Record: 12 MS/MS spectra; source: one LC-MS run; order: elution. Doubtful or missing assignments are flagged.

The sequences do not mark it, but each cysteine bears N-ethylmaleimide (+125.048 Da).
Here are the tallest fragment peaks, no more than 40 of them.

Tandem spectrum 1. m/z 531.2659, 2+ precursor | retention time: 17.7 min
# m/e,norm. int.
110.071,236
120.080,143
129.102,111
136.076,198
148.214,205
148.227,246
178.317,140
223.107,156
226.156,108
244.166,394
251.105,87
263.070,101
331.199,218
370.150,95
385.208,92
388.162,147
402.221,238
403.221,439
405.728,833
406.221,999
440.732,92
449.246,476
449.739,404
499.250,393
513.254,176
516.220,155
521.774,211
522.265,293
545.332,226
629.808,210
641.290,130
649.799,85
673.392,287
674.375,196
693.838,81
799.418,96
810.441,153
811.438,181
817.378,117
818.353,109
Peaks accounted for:
406.221 → y7^2+
449.739 → y8^2+
244.166 → y2
522.265 → parent-18^2+
110.071 → Imm-H
545.332 → y5
331.199 → y3
136.076 → Imm-Y
674.375 → y6
811.438 → y7
223.107 → a2
388.162 → b3
129.102 → y1-18
226.156 → y2-18
370.150 → b3-18
440.732 → y8-18^2+
251.105 → b2
Top candidate: YSHQ(+0.98)ITSPK
P(correct): 95%

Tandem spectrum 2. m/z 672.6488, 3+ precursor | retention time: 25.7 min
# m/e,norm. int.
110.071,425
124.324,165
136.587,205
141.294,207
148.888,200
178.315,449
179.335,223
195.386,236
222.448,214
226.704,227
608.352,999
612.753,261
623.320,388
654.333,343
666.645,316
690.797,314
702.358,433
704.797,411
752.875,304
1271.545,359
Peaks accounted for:
608.352 → y6
702.358 → y15^2+
110.071 → Imm-H
704.797 → b14^2+
623.320 → y13^2+
1271.545 → b13
666.645 → parent-18^3+
752.875 → y16^2+
Top candidate: DQMHTSAPSASSAHPAPPAR
P(correct): 90%

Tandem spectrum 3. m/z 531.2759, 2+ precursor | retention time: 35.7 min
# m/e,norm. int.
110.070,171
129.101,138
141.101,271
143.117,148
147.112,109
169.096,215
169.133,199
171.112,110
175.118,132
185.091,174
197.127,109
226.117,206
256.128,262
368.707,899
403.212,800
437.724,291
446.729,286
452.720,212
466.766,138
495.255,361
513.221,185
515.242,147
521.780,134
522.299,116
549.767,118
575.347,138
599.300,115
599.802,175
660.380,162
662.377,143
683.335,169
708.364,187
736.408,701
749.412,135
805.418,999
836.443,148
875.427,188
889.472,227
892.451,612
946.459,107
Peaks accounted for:
805.418 → y7
403.212 → y7^2+
892.451 → y8
495.255 → y9^2+
437.724 → y8-18^2+
446.729 → y8^2+
141.101 → a2
256.128 → b3
169.096 → b2
875.427 → y8-17
708.364 → y6
185.091 → int. PS
175.118 → y1
522.299 → y4
Top candidate: APSPGEALYR with an M+1 precursor
P(correct): 99%

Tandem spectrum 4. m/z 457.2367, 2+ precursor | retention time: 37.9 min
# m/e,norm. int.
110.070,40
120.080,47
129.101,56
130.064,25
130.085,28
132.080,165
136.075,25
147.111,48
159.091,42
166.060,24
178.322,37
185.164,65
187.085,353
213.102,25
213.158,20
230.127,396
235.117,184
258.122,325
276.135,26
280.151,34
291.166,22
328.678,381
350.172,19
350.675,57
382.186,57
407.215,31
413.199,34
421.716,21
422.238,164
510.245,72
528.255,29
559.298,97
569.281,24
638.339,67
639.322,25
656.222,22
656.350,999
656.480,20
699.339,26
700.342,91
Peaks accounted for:
656.350 → y5
230.127 → a2
328.678 → y5^2+
258.122 → b2
235.117 → int. PH
422.238 → y3
559.298 → y4
510.245 → int. PHFQ
382.186 → int. PHF
129.101 → y1-18
147.111 → y1
120.080 → Imm-F
159.091 → Imm-W
110.070 → Imm-H
413.199 → y6-17^2+
280.151 → y4^2+
130.085 → y1-17
276.135 → int. FQ
639.322 → y5-17
421.716 → y6^2+
Top candidate: AWPHFQK
P(correct): 99%

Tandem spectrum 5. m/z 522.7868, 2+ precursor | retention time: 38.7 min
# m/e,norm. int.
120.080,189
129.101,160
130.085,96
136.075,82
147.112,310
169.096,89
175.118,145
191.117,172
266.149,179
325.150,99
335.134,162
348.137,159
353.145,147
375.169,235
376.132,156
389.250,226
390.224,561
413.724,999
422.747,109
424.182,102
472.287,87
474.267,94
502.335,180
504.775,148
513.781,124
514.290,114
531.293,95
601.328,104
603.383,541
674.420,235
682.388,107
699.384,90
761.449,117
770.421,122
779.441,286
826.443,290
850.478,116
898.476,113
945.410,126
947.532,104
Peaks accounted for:
603.383 → y5
674.420 → y6
389.250 → y3
502.335 → y4
353.145 → b4-18
175.118 → y1
513.781 → parent-18^2+
761.449 → y7
422.747 → y8^2+
424.182 → b5-18
Top candidate: EAT(-18.01)SATITLR
P(correct): 80%
Close rivals: E(-18.01)ATSATITLR 10%
The doubt is over which residue is modified.

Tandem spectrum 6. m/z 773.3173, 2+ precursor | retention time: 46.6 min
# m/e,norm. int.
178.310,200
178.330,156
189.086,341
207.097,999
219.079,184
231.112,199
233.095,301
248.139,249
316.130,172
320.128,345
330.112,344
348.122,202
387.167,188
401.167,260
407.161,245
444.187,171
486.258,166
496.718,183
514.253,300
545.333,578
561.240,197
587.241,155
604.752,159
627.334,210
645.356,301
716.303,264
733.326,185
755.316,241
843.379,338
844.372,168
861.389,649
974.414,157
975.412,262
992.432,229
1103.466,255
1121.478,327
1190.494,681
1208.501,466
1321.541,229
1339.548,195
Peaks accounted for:
207.097 → y2
1190.494 → b12-18
861.389 → b9
1208.501 → b12
320.128 → y3-18
330.112 → int. MES-18
189.086 → y2-18
843.379 → b9-18
1121.478 → b11
233.095 → int. MT
716.303 → b8-17
975.412 → b10-17
1103.466 → b11-18
248.139 → a2
407.161 → y4-18
992.432 → b10
1321.541 → b13-18
348.122 → int. MES
1339.548 → b13
387.167 → b4-17
733.326 → b8
219.079 → int. SM
316.130 → b3-17
444.187 → b5-17
844.372 → b9-17
974.414 → b10-18
Top candidate: QFGAGGNTQMESMTS
P(correct): 90%

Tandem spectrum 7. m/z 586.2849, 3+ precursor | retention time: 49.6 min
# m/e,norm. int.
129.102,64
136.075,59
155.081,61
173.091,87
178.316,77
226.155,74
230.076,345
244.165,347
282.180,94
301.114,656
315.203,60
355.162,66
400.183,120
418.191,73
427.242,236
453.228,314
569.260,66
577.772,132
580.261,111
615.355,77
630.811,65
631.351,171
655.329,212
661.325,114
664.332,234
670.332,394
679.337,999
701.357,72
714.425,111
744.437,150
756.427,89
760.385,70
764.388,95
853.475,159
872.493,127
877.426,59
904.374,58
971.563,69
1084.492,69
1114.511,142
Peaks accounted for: no ion series assigned
Top candidate: not identified

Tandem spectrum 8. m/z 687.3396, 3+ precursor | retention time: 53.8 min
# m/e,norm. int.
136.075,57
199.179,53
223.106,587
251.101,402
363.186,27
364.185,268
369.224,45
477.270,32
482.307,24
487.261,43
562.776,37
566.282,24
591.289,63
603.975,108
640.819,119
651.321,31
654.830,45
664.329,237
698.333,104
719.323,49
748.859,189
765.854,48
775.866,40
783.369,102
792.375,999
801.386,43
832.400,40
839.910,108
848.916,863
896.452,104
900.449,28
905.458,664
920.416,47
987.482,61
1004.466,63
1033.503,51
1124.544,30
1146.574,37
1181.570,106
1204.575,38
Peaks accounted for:
792.375 → y15^2+
848.916 → y16^2+
905.458 → y17^2+
223.106 → a2
251.101 → b2
364.185 → b3
664.329 → y6
748.859 → y14^2+
640.819 → y12^2+
839.910 → y16-18^2+
603.975 → y17^3+
1181.570 → y11
896.452 → y17-18^2+
698.333 → y13^2+
783.369 → y7-18
591.289 → y11^2+
987.482 → y9
136.075 → Imm-Y
801.386 → y7
562.776 → y10^2+
477.270 → b4
1124.544 → y10
900.449 → y8
363.186 → y3
566.282 → y16^3+
Top candidate: SYLLSTDVGHSVHPGFTDK
P(correct): 99%

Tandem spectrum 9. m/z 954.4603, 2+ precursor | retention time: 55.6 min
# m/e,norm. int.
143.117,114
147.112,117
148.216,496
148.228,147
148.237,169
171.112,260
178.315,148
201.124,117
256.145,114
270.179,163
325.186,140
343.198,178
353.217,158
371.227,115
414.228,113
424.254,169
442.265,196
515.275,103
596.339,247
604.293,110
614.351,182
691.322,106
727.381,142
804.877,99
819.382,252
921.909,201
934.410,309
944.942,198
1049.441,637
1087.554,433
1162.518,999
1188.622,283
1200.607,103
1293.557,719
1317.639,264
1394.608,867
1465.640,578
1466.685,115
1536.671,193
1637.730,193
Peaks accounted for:
1162.518 → y10
1394.608 → y12
1293.557 → y11
1049.441 → y9
1465.640 → y13
934.410 → y8
171.112 → b2
819.382 → y7
596.339 → b7-18
944.942 → parent-18^2+
442.265 → b5
1536.671 → y14
1637.730 → y15
614.351 → b7
343.198 → y3-18
424.254 → b5-18
270.179 → b3
353.217 → b4-18
727.381 → b8-18
147.112 → y1
201.124 → int. VT
371.227 → b4
143.117 → a2
604.293 → y5
691.322 → y6
Top candidate: AVVTAATMLDDQSNEDVK with an M+1 precursor
P(correct): 99%

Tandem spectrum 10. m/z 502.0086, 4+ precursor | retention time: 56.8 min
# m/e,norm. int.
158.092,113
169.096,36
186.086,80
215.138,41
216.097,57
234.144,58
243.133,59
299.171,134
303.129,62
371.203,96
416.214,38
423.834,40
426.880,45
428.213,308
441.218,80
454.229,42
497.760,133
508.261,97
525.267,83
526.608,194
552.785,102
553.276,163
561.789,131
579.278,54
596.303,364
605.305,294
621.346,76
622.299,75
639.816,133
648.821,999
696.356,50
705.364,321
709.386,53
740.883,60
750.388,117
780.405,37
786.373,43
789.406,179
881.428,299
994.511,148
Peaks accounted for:
648.821 → y11^2+
596.303 → b6
705.364 → y12^2+
428.213 → b4
881.428 → y7
605.305 → y10^2+
526.608 → y14^3+
789.406 → y14^2+
553.276 → y9-17^2+
994.511 → y8
299.171 → b3
497.760 → y8^2+
639.816 → y11-18^2+
561.789 → y9^2+
750.388 → y6
158.092 → a2
552.785 → y9-18^2+
508.261 → y4
371.203 → y3
525.267 → b5
186.086 → b2
441.218 → y7^2+
621.346 → y5
303.129 → int. SSQ
740.883 → y13^2+
243.133 → int. LE
234.144 → y2
216.097 → int. SQ
579.278 → b6-17
709.386 → b7
696.356 → y12-18^2+
215.138 → int. LE-28
416.214 → int. ISSQ
780.405 → y14-18^2+
169.096 → int. PA
Top candidate: NALEPAISSQIMELHHSK
P(correct): 99%

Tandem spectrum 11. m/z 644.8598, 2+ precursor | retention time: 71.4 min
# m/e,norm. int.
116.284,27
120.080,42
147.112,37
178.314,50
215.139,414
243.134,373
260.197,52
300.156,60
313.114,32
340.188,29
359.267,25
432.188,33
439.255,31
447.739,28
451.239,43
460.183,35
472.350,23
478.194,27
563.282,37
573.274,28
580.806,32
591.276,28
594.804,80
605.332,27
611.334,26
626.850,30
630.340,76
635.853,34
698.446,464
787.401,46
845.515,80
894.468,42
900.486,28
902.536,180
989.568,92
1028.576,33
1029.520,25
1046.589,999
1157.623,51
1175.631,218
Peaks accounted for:
1046.589 → y10
698.446 → y6
215.139 → a2
243.134 → b2
1175.631 → y11
902.536 → y8
989.568 → y9
845.515 → y7
300.156 → b3
260.197 → y2
1157.623 → y11-18
120.080 → Imm-F
147.112 → y1
563.282 → a6
635.853 → parent-18^2+
1028.576 → y10-18
439.255 → int. PELV
340.188 → int. PEL
591.276 → b6
359.267 → y3
1029.520 → b10
472.350 → y4
Top candidate: IQ(+0.98)GSGFPELVIK
P(correct): 99%

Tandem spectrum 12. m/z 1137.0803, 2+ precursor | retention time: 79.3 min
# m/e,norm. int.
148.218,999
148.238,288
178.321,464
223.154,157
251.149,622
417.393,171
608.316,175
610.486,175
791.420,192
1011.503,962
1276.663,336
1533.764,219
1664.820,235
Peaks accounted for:
1011.503 → y20^2+
251.149 → b2
1276.663 → y13
1664.820 → b17
1533.764 → y16
608.316 → y5
223.154 → a2
Top candidate: HLPLFMGEAGPSSVAGIGNYVR with an M+1 precursor
P(correct): 60%

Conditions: Species in the dataset: Yarrowia lipolytica and Rhodotorula toruloides. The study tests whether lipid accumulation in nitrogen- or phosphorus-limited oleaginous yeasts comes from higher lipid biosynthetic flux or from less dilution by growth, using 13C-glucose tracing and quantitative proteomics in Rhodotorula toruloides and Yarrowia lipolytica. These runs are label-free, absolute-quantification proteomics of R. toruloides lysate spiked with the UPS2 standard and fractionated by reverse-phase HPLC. Experimental condition: strain: IFO0880; material: cells; method: label-free data-dependent acquisition, Orbitrap Fusion Lumos. Proteolytic enzyme: trypsin. The fragments were produced by HCD.